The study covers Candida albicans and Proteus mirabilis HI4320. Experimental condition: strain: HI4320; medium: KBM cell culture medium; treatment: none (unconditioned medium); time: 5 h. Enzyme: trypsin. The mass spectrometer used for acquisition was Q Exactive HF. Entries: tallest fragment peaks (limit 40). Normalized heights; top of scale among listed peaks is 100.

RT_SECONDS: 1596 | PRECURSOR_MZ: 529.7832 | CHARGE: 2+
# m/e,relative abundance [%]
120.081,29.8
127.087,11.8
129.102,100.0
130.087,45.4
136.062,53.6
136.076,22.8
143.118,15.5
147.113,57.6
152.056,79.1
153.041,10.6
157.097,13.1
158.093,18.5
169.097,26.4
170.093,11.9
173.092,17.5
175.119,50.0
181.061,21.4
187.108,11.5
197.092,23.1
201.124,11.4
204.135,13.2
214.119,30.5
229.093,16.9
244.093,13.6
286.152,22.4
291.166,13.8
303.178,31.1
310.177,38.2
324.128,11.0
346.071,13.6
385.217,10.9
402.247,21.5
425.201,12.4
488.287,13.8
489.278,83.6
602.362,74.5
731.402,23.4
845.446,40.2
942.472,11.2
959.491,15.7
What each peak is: y1-NH3 158.093; y1 175.119; b2-NH3 197.092; b2 214.119; y3-NH3 286.152; y3 303.178; y4-NH3 385.217; y4 402.247; y5 489.278; y6 602.362; y7 731.402; y8 845.446; y9-NH3 942.472; y9 959.491
Suggested sequence: VNNELSVGAR
Chance of being right: 99%
PTMs: none; Formula: C43H75N15O16; Theoretical neutral mass: 1057.5516 Da; Precursor mass error: +0.2 ppm; Share of listed intensity explained: 40%; Backbone bonds with an ion: 8 of 9; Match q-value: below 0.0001; Residues whose order the peaks leave open: G8-A9